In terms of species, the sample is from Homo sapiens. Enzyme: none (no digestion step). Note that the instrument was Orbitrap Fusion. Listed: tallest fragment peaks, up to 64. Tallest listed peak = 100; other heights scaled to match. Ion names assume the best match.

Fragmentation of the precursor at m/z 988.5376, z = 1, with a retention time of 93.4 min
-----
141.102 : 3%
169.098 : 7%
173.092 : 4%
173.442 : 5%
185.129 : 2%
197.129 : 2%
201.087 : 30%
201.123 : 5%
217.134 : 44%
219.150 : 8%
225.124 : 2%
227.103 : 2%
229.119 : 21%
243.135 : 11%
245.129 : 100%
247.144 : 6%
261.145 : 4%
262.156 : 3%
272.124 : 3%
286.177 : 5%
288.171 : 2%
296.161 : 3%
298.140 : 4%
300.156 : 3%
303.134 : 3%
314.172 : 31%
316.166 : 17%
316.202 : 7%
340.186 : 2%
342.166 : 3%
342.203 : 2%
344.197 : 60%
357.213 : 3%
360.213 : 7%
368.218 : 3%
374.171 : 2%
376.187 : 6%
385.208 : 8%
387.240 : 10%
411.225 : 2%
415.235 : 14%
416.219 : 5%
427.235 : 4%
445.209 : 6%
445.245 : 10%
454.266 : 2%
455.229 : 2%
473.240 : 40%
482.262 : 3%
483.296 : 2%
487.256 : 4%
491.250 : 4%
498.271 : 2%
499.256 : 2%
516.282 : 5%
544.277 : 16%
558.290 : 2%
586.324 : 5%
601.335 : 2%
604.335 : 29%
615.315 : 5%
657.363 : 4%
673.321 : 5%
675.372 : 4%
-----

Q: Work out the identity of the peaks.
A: 261.145 -> y2, 360.213 -> y3, 604.335 -> y5, 675.372 -> y6, 201.087 -> b2, 314.172 -> b3, 385.208 -> b4, 482.262 -> b5, 243.135 -> y2-H2O, 342.203 -> y3-H2O, 586.324 -> y5-H2O, 657.363 -> y6-H2O, 173.092 -> a2, 286.177 -> a3, 357.213 -> a4, 454.266 -> a5, 316.166 -> int APF, 344.197 -> int PFV, 376.187 -> int FVE, 411.225 -> int EIAP, 415.235 -> int APFV, 473.240 -> int PFVE

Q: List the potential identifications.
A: AEIAPFVEI [almost certain, 99%]

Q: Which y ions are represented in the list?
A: y2, y3, y5 and y6.

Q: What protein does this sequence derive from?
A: Exportin-2 (CSE1L, P55060), residues 544 to 552.

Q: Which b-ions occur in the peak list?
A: b2, b3, b4 and b5.

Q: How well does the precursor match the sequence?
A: By calculation the m/z is 988.5350, which means an error of +2.7 ppm.